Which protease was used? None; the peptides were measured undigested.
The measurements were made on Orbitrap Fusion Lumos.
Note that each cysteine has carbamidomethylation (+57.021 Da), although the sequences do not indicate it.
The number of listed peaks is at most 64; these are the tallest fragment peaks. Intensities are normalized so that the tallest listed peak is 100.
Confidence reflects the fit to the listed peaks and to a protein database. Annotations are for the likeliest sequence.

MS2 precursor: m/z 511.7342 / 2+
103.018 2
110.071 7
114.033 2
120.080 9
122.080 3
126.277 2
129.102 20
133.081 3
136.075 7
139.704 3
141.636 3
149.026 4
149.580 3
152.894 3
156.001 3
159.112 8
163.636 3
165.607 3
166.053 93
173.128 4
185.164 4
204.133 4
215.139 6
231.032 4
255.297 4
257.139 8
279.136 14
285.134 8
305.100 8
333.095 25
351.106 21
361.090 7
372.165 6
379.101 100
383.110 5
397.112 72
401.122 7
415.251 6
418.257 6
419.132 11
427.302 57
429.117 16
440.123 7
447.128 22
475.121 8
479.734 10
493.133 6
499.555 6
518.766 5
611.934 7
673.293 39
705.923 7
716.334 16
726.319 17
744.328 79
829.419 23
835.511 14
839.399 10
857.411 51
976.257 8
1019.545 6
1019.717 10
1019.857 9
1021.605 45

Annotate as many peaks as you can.
166.053 (y1 +M[Oxidation]), 279.136 (y2 +L), 285.134 (b2 +HF), 372.165 (b3 +S), 673.293 (b6 +VSD), 744.328 (b7 +A), 857.411 (b8 +L), 215.139 (y2-CH4SO), 726.319 (b7-H2O), 839.399 (b8-H2O), 257.139 (a2), 716.334 (a7), 829.419 (a8), 479.734 (prec-CH4SO^2), 110.071 (Imm-H), 120.080 (Imm-F)

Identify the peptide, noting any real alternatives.
HFSVSDALM[Oxidation] 99%

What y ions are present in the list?
y1 and y2.

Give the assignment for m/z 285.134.
The peak at m/z 285.134 is b2: the first 2 residues (HF), charge 1+.

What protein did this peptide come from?
Death-inducer obliterator 1 (DIDO1, Q9BTC0), residues 1513 to 1521.